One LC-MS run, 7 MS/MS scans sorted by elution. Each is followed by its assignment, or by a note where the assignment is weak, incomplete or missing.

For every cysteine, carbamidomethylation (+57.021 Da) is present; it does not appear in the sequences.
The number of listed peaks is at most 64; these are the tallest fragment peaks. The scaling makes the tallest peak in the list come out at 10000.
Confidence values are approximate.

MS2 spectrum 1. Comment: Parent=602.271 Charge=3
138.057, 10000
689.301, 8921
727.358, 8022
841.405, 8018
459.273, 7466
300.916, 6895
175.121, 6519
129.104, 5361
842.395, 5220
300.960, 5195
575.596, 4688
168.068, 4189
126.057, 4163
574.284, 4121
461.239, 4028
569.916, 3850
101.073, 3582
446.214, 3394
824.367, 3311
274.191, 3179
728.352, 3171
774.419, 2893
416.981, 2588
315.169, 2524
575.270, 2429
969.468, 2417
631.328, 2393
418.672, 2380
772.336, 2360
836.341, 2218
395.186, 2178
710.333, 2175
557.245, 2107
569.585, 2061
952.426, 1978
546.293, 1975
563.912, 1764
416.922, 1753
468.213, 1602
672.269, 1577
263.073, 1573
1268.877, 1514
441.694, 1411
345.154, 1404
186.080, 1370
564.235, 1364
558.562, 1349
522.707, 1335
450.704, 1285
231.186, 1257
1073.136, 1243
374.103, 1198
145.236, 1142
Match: KGEMQDM(ox)QNN(-nh3)GNGQVR
Match confidence: less likely
Other candidates: KGEMQDM(ox)QNNGN(-nh3)GQVR - less likely
Neutral mass: 1803.791 Da
Ions assigned, assuming the first:
138.057, 10000 [unassigned]
689.301, 8921 [b6]
727.358, 8022 [y7]
841.405, 8018 [y8]
459.273, 7466 [y4]
300.916, 6895 [unassigned]
175.121, 6519 [y1]
129.104, 5361 [unassigned]
842.395, 5220 [unassigned]
300.960, 5195 [unassigned]
575.596, 4688 [unassigned]
168.068, 4189 [unassigned]
126.057, 4163 [unassigned]
574.284, 4121 [unassigned]
461.239, 4028 [unassigned]
569.916, 3850 [unassigned]
101.073, 3582 [Q immonium]
446.214, 3394 [b4]
824.367, 3311 [y8-NH3]
274.191, 3179 [y2]
728.352, 3171 [unassigned]
774.419, 2893 [unassigned]
416.981, 2588 [unassigned]
315.169, 2524 [b3]
575.270, 2429 [unassigned]
969.468, 2417 [y9]
631.328, 2393 [unassigned]
418.672, 2380 [b7(2+)]
772.336, 2360 [b7-CH4SO]
836.341, 2218 [b7]
395.186, 2178 [unassigned]
710.333, 2175 [y7-NH3]
557.245, 2107 [b5-NH3]
569.585, 2061 [unassigned]
952.426, 1978 [y9-NH3]
546.293, 1975 [unassigned]
563.912, 1764 [unassigned]
416.922, 1753 [unassigned]
468.213, 1602 [unassigned]
672.269, 1577 [b6-NH3]
263.073, 1573 [unassigned]
1268.877, 1514 [unassigned]
441.694, 1411 [unassigned]
345.154, 1404 [b6(2+)]
186.080, 1370 [unassigned]
564.235, 1364 [unassigned]
558.562, 1349 [unassigned]
522.707, 1335 [unassigned]
450.704, 1285 [unassigned]
231.186, 1257 [unassigned]
1073.136, 1243 [unassigned]
374.103, 1198 [unassigned]
145.236, 1142 [unassigned]

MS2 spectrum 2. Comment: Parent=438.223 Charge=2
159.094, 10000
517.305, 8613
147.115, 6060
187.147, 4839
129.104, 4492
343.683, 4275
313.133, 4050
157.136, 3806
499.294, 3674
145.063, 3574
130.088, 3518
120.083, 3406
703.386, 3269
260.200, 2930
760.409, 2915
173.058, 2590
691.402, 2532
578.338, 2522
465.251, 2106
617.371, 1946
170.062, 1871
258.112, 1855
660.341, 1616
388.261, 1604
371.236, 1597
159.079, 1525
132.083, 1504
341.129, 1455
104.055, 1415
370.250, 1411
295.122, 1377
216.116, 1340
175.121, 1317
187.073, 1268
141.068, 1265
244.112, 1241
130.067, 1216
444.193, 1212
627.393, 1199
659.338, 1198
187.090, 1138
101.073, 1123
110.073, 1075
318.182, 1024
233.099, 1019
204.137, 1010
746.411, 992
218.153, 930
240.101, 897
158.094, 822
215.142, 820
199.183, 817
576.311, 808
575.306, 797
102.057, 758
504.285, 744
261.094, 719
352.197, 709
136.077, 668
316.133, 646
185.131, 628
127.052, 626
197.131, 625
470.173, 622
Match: N(deam)GWEQIK
Match confidence: almost certain
Matched intensity: 56%; From protein: Transporter substrate-binding domain-containing protein (RAK27_02715, A0AAW9K2A5); Neutral mass: 874.431 Da
Ions assigned:
159.094, 10000 [W immonium]
517.305, 8613 [y4]
147.115, 6060 [y1]
187.147, 4839 [unassigned]
129.104, 4492 [y1-H2O]
343.683, 4275 [y5-NH3(2+)]
313.133, 4050 [unassigned]
157.136, 3806 [unassigned]
499.294, 3674 [y4-H2O]
145.063, 3574 [a2]
130.088, 3518 [y1-NH3]
120.083, 3406 [unassigned]
703.386, 3269 [y5]
260.200, 2930 [y2]
760.409, 2915 [y6]
173.058, 2590 [b2]
691.402, 2532 [unassigned]
578.338, 2522 [unassigned]
465.251, 2106 [unassigned]
617.371, 1946 [unassigned]
170.062, 1871 [unassigned]
258.112, 1855 [internal-EQ]
660.341, 1616 [unassigned]
388.261, 1604 [y3]
371.236, 1597 [y3-NH3]
159.079, 1525 [unassigned]
132.083, 1504 [unassigned]
341.129, 1455 [b3-H2O]
104.055, 1415 [unassigned]
370.250, 1411 [y3-H2O]
295.122, 1377 [unassigned]
216.116, 1340 [internal-GW-CO]
175.121, 1317 [unassigned]
187.073, 1268 [unassigned]
141.068, 1265 [unassigned]
244.112, 1241 [internal-GW]
130.067, 1216 [unassigned]
444.193, 1212 [internal-WEQ]
627.393, 1199 [unassigned]
659.338, 1198 [unassigned]
187.090, 1138 [unassigned]
101.073, 1123 [Q immonium]
110.073, 1075 [unassigned]
318.182, 1024 [unassigned]
233.099, 1019 [unassigned]
204.137, 1010 [unassigned]
746.411, 992 [unassigned]
218.153, 930 [unassigned]
240.101, 897 [internal-EQ-H2O]
158.094, 822 [unassigned]
215.142, 820 [unassigned]
199.183, 817 [unassigned]
576.311, 808 [unassigned]
575.306, 797 [unassigned]
102.057, 758 [E immonium]
504.285, 744 [unassigned]
261.094, 719 [unassigned]
352.197, 709 [y5(2+)]
136.077, 668 [unassigned]
316.133, 646 [internal-WE]
185.131, 628 [unassigned]
127.052, 626 [unassigned]
197.131, 625 [unassigned]
470.173, 622 [b4-H2O]

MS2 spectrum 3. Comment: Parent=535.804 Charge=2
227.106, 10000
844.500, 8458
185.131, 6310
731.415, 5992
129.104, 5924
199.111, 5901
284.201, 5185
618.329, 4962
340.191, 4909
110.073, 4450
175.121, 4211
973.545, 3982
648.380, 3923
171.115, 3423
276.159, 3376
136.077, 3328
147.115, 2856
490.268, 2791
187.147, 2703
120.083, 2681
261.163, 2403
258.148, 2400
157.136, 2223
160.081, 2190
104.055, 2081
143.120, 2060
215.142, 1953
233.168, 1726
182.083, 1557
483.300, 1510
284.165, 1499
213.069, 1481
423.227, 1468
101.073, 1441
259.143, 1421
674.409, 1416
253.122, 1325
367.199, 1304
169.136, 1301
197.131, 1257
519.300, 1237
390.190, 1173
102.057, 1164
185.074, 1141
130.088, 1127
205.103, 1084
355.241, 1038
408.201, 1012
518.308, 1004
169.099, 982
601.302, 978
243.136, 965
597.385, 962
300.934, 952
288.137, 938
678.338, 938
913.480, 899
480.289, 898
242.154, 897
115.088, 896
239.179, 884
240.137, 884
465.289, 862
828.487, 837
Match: PELLQSVER
Match confidence: almost certain
Matched intensity: 36%; Neutral mass: 1069.593 Da
Ions assigned:
227.106, 10000 [b2]
844.500, 8458 [y7]
185.131, 6310 [unassigned]
731.415, 5992 [y6]
129.104, 5924 [unassigned]
199.111, 5901 [a2]
284.201, 5185 [unassigned]
618.329, 4962 [y5]
340.191, 4909 [b3]
110.073, 4450 [unassigned]
175.121, 4211 [y1]
973.545, 3982 [y8]
648.380, 3923 [unassigned]
171.115, 3423 [unassigned]
276.159, 3376 [unassigned]
136.077, 3328 [unassigned]
147.115, 2856 [unassigned]
490.268, 2791 [y4]
187.147, 2703 [unassigned]
120.083, 2681 [unassigned]
261.163, 2403 [unassigned]
258.148, 2400 [unassigned]
157.136, 2223 [unassigned]
160.081, 2190 [unassigned]
104.055, 2081 [unassigned]
143.120, 2060 [unassigned]
215.142, 1953 [unassigned]
233.168, 1726 [unassigned]
182.083, 1557 [unassigned]
483.300, 1510 [unassigned]
284.165, 1499 [unassigned]
213.069, 1481 [unassigned]
423.227, 1468 [unassigned]
101.073, 1441 [Q immonium]
259.143, 1421 [unassigned]
674.409, 1416 [unassigned]
253.122, 1325 [unassigned]
367.199, 1304 [unassigned]
169.136, 1301 [unassigned]
197.131, 1257 [unassigned]
519.300, 1237 [unassigned]
390.190, 1173 [unassigned]
102.057, 1164 [E immonium]
185.074, 1141 [unassigned]
130.088, 1127 [unassigned]
205.103, 1084 [unassigned]
355.241, 1038 [internal-LLQ]
408.201, 1012 [unassigned]
518.308, 1004 [unassigned]
169.099, 982 [unassigned]
601.302, 978 [y5-NH3]
243.136, 965 [unassigned]
597.385, 962 [unassigned]
300.934, 952 [unassigned]
288.137, 938 [unassigned]
678.338, 938 [unassigned]
913.480, 899 [unassigned]
480.289, 898 [unassigned]
242.154, 897 [unassigned]
115.088, 896 [unassigned]
239.179, 884 [unassigned]
240.137, 884 [unassigned]
465.289, 862 [unassigned]
828.487, 837 [unassigned]

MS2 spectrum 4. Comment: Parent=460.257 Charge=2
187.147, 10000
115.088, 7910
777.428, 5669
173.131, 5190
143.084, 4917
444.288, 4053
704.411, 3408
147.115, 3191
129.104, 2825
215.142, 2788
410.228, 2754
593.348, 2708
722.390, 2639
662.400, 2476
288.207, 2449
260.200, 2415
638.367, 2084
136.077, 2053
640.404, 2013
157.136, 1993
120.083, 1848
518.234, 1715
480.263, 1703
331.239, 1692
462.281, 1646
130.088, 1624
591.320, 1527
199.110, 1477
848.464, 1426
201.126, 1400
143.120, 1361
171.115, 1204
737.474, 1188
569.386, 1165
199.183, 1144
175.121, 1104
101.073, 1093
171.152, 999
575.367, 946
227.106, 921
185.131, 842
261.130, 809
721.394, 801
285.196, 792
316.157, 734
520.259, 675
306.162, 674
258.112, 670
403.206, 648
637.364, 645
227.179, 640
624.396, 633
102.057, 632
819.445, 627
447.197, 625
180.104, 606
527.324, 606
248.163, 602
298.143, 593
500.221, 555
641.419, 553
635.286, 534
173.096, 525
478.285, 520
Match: AADSLMAIK
Match confidence: almost certain
Matched intensity: 34%; Neutral mass: 918.499 Da
Ions assigned:
187.147, 10000 [unassigned]
115.088, 7910 [a2]
777.428, 5669 [y7]
173.131, 5190 [unassigned]
143.084, 4917 [b2]
444.288, 4053 [unassigned]
704.411, 3408 [unassigned]
147.115, 3191 [y1]
129.104, 2825 [y1-H2O]
215.142, 2788 [unassigned]
410.228, 2754 [unassigned]
593.348, 2708 [unassigned]
722.390, 2639 [unassigned]
662.400, 2476 [y6]
288.207, 2449 [unassigned]
260.200, 2415 [y2]
638.367, 2084 [unassigned]
136.077, 2053 [unassigned]
640.404, 2013 [unassigned]
157.136, 1993 [unassigned]
120.083, 1848 [unassigned]
518.234, 1715 [unassigned]
480.263, 1703 [unassigned]
331.239, 1692 [y3]
462.281, 1646 [y4]
130.088, 1624 [y1-NH3]
591.320, 1527 [unassigned]
199.110, 1477 [unassigned]
848.464, 1426 [y8]
201.126, 1400 [unassigned]
143.120, 1361 [unassigned]
171.115, 1204 [unassigned]
737.474, 1188 [unassigned]
569.386, 1165 [unassigned]
199.183, 1144 [unassigned]
175.121, 1104 [unassigned]
101.073, 1093 [unassigned]
171.152, 999 [unassigned]
575.367, 946 [y5]
227.106, 921 [unassigned]
185.131, 842 [unassigned]
261.130, 809 [unassigned]
721.394, 801 [unassigned]
285.196, 792 [unassigned]
316.157, 734 [internal-DSL]
520.259, 675 [unassigned]
306.162, 674 [unassigned]
258.112, 670 [b3]
403.206, 648 [internal-SLMA]
637.364, 645 [unassigned]
227.179, 640 [unassigned]
624.396, 633 [unassigned]
102.057, 632 [unassigned]
819.445, 627 [unassigned]
447.197, 625 [internal-DSLM]
180.104, 606 [unassigned]
527.324, 606 [unassigned]
248.163, 602 [unassigned]
298.143, 593 [internal-DSL-H2O]
500.221, 555 [unassigned]
641.419, 553 [unassigned]
635.286, 534 [unassigned]
173.096, 525 [unassigned]
478.285, 520 [unassigned]

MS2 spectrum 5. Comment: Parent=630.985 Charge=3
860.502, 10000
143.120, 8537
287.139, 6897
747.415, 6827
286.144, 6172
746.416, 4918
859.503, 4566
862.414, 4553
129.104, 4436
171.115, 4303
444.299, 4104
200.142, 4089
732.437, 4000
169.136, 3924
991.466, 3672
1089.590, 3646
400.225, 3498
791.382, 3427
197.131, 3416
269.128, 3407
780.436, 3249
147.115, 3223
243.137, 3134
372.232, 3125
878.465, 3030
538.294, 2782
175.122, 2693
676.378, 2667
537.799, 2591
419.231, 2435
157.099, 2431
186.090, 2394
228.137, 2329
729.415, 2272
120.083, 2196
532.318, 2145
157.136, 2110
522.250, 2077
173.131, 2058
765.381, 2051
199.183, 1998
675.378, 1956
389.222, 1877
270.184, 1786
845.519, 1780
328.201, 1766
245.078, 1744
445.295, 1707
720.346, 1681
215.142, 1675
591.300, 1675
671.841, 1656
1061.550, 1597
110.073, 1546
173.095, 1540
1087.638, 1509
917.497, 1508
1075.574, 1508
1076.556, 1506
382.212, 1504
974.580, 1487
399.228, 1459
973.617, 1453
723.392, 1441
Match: VGECWAISAHPN(-nh3)GPSVVK
Match confidence: less likely
Neutral mass: 1889.933 Da
Ions assigned:
860.502, 10000 [unassigned]
143.120, 8537 [unassigned]
287.139, 6897 [unassigned]
747.415, 6827 [unassigned]
286.144, 6172 [b3]
746.416, 4918 [unassigned]
859.503, 4566 [unassigned]
862.414, 4553 [unassigned]
129.104, 4436 [a2]
171.115, 4303 [unassigned]
444.299, 4104 [unassigned]
200.142, 4089 [unassigned]
732.437, 4000 [unassigned]
169.136, 3924 [unassigned]
991.466, 3672 [unassigned]
1089.590, 3646 [unassigned]
400.225, 3498 [unassigned]
791.382, 3427 [unassigned]
197.131, 3416 [unassigned]
269.128, 3407 [unassigned]
780.436, 3249 [y8]
147.115, 3223 [y1]
243.137, 3134 [unassigned]
372.232, 3125 [unassigned]
878.465, 3030 [unassigned]
538.294, 2782 [unassigned]
175.122, 2693 [unassigned]
676.378, 2667 [unassigned]
537.799, 2591 [unassigned]
419.231, 2435 [unassigned]
157.099, 2431 [b2]
186.090, 2394 [unassigned]
228.137, 2329 [unassigned]
729.415, 2272 [unassigned]
120.083, 2196 [unassigned]
532.318, 2145 [unassigned]
157.136, 2110 [unassigned]
522.250, 2077 [unassigned]
173.131, 2058 [y3(2+)]
765.381, 2051 [unassigned]
199.183, 1998 [unassigned]
675.378, 1956 [unassigned]
389.222, 1877 [unassigned]
270.184, 1786 [unassigned]
845.519, 1780 [unassigned]
328.201, 1766 [unassigned]
245.078, 1744 [unassigned]
445.295, 1707 [unassigned]
720.346, 1681 [unassigned]
215.142, 1675 [unassigned]
591.300, 1675 [unassigned]
671.841, 1656 [unassigned]
1061.550, 1597 [unassigned]
110.073, 1546 [H immonium]
173.095, 1540 [unassigned]
1087.638, 1509 [unassigned]
917.497, 1508 [y9]
1075.574, 1508 [y11]
1076.556, 1506 [unassigned]
382.212, 1504 [y8-NH3(2+)]
974.580, 1487 [unassigned]
399.228, 1459 [unassigned]
973.617, 1453 [unassigned]
723.392, 1441 [y14(2+)]

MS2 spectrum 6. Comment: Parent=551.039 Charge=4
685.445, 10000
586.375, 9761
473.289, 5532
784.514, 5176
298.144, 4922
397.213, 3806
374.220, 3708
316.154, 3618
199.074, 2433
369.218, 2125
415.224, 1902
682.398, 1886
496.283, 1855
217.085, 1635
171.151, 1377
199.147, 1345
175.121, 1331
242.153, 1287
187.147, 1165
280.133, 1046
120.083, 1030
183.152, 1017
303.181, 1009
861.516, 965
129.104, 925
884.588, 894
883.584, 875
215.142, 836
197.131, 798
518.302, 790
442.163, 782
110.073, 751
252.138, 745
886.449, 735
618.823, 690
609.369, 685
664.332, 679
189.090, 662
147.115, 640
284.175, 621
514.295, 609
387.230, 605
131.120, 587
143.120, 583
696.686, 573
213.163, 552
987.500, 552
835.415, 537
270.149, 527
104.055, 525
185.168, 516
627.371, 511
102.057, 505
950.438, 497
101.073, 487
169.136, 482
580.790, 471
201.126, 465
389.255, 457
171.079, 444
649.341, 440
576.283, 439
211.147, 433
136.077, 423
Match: LPPGHYFTKPLN(deam)GEMEITR
Match confidence: highly likely
Matched intensity: 12%; From protein: asparagine synthase (glutamine-hydrolyzing) (asnB, A0AAW9JPU1); Neutral mass: 2200.127 Da
Ions assigned:
685.445, 10000 [unassigned]
586.375, 9761 [unassigned]
473.289, 5532 [unassigned]
784.514, 5176 [unassigned]
298.144, 4922 [unassigned]
397.213, 3806 [unassigned]
374.220, 3708 [unassigned]
316.154, 3618 [unassigned]
199.074, 2433 [unassigned]
369.218, 2125 [unassigned]
415.224, 1902 [unassigned]
682.398, 1886 [unassigned]
496.283, 1855 [unassigned]
217.085, 1635 [unassigned]
171.151, 1377 [unassigned]
199.147, 1345 [unassigned]
175.121, 1331 [y1]
242.153, 1287 [unassigned]
187.147, 1165 [unassigned]
280.133, 1046 [unassigned]
120.083, 1030 [F immonium]
183.152, 1017 [a2]
303.181, 1009 [unassigned]
861.516, 965 [unassigned]
129.104, 925 [unassigned]
884.588, 894 [unassigned]
883.584, 875 [unassigned]
215.142, 836 [unassigned]
197.131, 798 [unassigned]
518.302, 790 [y4]
442.163, 782 [unassigned]
110.073, 751 [H immonium]
252.138, 745 [unassigned]
886.449, 735 [unassigned]
618.823, 690 [unassigned]
609.369, 685 [unassigned]
664.332, 679 [y17(3+)]
189.090, 662 [unassigned]
147.115, 640 [unassigned]
284.175, 621 [unassigned]
514.295, 609 [unassigned]
387.230, 605 [unassigned]
131.120, 587 [unassigned]
143.120, 583 [unassigned]
696.686, 573 [y18(3+)]
213.163, 552 [unassigned]
987.500, 552 [y17-NH3(2+)]
835.415, 537 [y7]
270.149, 527 [unassigned]
104.055, 525 [M immonium]
185.168, 516 [unassigned]
627.371, 511 [unassigned]
102.057, 505 [E immonium]
950.438, 497 [y8]
101.073, 487 [unassigned]
169.136, 482 [unassigned]
580.790, 471 [y10(2+)]
201.126, 465 [unassigned]
389.255, 457 [y3]
171.079, 444 [unassigned]
649.341, 440 [y5]
576.283, 439 [unassigned]
211.147, 433 [b2]
136.077, 423 [Y immonium]

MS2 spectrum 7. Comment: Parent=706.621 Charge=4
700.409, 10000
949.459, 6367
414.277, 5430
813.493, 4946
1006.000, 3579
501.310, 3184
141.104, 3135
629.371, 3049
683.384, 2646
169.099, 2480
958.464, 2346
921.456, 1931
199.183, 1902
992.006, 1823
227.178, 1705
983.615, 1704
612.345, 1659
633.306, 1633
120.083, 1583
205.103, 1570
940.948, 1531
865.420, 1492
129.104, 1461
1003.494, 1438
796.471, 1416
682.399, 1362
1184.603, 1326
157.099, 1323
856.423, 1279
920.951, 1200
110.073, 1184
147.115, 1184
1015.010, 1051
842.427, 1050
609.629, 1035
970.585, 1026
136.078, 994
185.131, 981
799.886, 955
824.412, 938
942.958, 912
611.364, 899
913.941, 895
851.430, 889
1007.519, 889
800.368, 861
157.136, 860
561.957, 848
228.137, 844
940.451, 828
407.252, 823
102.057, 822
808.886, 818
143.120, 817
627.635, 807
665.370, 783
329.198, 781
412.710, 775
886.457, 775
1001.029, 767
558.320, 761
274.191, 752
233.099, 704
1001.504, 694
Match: none found
Neutral mass: 2822.455 Da

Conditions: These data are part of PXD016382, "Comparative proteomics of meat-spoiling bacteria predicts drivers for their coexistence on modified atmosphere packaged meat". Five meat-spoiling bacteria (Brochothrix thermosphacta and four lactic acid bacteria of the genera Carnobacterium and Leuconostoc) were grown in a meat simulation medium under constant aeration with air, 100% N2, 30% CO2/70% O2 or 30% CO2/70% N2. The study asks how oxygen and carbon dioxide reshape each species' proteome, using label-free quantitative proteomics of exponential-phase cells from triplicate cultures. Recorded for this sample: material: bacterial cells; medium: meat simulation medium; time: exponential growth phase. Proteins were cut into peptides with trypsin. Instrument = Q Exactive HF-X; fragmentation = HCD.